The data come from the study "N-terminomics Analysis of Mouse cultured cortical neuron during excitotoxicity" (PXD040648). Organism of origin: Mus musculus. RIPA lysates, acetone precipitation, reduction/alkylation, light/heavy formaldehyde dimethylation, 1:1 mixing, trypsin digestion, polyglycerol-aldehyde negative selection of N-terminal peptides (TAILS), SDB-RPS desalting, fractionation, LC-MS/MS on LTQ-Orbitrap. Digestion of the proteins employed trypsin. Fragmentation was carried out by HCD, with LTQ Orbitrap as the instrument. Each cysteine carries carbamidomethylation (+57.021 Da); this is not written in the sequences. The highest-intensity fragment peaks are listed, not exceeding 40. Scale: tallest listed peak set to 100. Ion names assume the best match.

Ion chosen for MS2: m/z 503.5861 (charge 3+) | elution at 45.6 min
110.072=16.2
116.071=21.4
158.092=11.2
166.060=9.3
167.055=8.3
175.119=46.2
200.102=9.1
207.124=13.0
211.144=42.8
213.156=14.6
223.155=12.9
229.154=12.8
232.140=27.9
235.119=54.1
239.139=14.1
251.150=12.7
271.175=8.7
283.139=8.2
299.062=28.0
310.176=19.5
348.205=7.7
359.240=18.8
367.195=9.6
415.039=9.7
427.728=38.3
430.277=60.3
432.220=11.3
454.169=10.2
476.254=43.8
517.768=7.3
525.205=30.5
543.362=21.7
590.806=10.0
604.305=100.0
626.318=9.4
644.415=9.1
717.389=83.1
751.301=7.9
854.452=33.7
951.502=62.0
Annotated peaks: y1 +R 175.12; y3 +AI 359.24; y4 +A 430.28; y5 +L 543.36; y6 +T 644.42; b5 454.17; b6 +A 525.21; b8 +PE 751.30; y1-NH3 158.09; y2-NH3 271.18; PENTLA internal 626.32; imm H 110.07
Candidate peptides:
- GGSHDAPENTLAAIR | 0.99
Elemental formula: C62H101N21O23; Explained intensity: 26%; Bonds covered: 8 of 14; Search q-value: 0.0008; Protein's organism: Mus musculus; Neutral mass: 1507.736 Da; Residues whose order the peaks leave open: G1-D5, P7-E8, A13-I14